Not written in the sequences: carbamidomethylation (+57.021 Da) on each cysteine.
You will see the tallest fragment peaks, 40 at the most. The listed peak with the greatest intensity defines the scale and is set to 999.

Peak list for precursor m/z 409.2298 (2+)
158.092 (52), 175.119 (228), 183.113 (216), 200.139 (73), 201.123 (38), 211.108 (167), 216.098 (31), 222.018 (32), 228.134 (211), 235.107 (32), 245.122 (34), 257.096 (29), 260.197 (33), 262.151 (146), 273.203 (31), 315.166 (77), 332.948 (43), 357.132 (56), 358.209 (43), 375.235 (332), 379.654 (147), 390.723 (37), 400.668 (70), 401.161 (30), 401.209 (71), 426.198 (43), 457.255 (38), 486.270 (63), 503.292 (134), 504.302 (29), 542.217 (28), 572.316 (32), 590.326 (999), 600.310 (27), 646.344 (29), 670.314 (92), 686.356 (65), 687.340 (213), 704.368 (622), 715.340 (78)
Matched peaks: 590.326 (y5+); 704.368 (y6+); 375.235 (y3+); 175.119 (y1+); 183.113 (internal LS-H2O); 687.340 (y6-NH3+); 228.134 (b2+); 211.108 (b2-NH3+); 262.151 (y2+); 503.292 (y4+); 315.166 (b3+); 200.139 (a2+); 686.356 (y6-H2O+); 486.270 (y4-NH3+); 158.092 (y1-NH3+); 358.209 (y3-NH3+); 426.198 (b4-NH3+); 201.123 (internal LS); 245.122 (y2-NH3+); 572.316 (y5-H2O+); 216.098 (internal SQ)
Leading candidate: LNSQLSR
Probability: 99%
Alternative assignments: nothing close
PTMs: none; Chemical formula: C33H60N12O12; Calculated monoisotopic mass: 816.4454 Da; Explained intensity: 80%; Measured neutral mass: 816.445 Da

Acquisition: Sample origin: Nicotiana benthamiana. The sample: material: leaf; treatment: biotin labelling; time: 30 min; extract: streptavidin enrichment of biotinylated proteins. The digesting enzyme was trypsin. The peptide ions were fragmented by HCD; the mass spectrometer was Q Exactive.